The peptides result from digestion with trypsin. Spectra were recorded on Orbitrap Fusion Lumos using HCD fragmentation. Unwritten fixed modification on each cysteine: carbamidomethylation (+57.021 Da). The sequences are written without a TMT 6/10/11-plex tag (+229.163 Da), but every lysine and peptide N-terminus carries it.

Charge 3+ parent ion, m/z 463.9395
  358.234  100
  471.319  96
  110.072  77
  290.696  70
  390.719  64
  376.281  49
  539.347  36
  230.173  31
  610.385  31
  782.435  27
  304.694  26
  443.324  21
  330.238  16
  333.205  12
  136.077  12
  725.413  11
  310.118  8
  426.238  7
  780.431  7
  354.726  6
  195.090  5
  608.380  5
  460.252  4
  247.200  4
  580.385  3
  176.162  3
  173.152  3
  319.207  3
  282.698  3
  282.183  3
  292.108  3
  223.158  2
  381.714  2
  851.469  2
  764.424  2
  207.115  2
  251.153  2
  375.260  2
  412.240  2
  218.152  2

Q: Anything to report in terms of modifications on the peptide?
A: No modifications to list.

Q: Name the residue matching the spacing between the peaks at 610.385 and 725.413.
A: The match is aspartate (D): gap 115.028, residue mass 115.027.

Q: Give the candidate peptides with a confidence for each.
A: QLHGDAYK
ID confidence: 99%

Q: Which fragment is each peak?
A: 376.28 = y1; 539.35 = y2; 610.39 = y3; 725.41 = y4; 782.44 = y5; 460.25 = y6^2+; 358.23 = b1; 471.32 = b2; 608.38 = b3; 304.69 = b3^2+; 333.21 = b4^2+; 780.43 = b5; 390.72 = b5^2+; 851.47 = b6; 426.24 = b6^2+; 764.42 = y5-18; 381.71 = b5-18^2+; 330.24 = a1; 443.32 = a2; 580.39 = a3; 195.09 = internal HG; 223.16 = internal LH-28; 251.15 = internal LH; 310.12 = internal HGD; 110.07 = H immonium; 136.08 = Y immonium; 230.17 = tag ion

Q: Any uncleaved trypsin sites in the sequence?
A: None.